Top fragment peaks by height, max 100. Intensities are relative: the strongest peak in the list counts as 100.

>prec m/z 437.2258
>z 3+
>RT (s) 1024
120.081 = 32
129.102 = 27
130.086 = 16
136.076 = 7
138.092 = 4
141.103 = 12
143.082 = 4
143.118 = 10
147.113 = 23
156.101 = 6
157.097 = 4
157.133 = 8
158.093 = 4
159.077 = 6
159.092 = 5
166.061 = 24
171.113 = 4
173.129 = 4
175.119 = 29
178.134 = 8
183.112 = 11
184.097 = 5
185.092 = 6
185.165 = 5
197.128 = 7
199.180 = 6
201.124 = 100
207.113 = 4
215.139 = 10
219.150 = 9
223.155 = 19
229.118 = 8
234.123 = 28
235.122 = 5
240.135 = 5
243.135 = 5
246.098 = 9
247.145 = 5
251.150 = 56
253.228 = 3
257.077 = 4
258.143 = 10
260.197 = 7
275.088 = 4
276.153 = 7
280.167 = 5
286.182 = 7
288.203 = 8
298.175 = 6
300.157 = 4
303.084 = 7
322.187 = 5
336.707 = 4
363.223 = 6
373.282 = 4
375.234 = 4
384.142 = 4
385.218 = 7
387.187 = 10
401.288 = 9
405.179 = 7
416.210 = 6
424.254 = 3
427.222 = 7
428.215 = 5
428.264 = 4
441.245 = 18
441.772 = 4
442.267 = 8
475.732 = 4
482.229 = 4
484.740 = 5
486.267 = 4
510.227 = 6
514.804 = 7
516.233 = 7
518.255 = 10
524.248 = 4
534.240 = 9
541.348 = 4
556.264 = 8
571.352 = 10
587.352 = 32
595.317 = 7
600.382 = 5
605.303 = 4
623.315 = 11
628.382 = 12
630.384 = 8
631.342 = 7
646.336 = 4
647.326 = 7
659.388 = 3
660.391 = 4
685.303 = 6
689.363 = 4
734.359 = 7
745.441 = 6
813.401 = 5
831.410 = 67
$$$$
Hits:
#1 DLLHPSLEEEK 99%
Formula: C57H92N14O21 | Calculated mass: 1308.6561 Da | Error: -0.4 ppm | Bonds covered: 8 of 10 | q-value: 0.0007 | Order taken from the database: D1-L2
Identified fragments:
147.113 y1
276.153 y2
534.240 y4
647.326 y5
734.359 y6
831.410 y7
416.210 y7²⁺
484.740 y8²⁺
229.118 b2
240.135 b4²⁺
129.102 y1-H2O
130.086 y1-NH3
258.143 y2-H2O
387.187 y3-H2O
516.233 y4-H2O
813.401 y7-H2O
475.732 y8-H2O²⁺
201.124 a2
280.167 internal-PSL-H2O
298.175 internal-PSL
427.222 internal-PSLE
556.264 internal-PSLEE
685.303 internal-PSLEEE

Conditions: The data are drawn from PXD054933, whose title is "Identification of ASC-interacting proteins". Organism of origin: Mus musculus. Recorded for this sample: material: bone marrow-derived macrophages; genotype: wild type; treatment: LPS plus ATP; dose: LPS 500 ng/mL, ATP 5 mM; extract: anti-ASC immunoprecipitation. Cleavage enzyme: trypsin. The peptide ions were fragmented by HCD; the mass spectrometer was Q Exactive HF.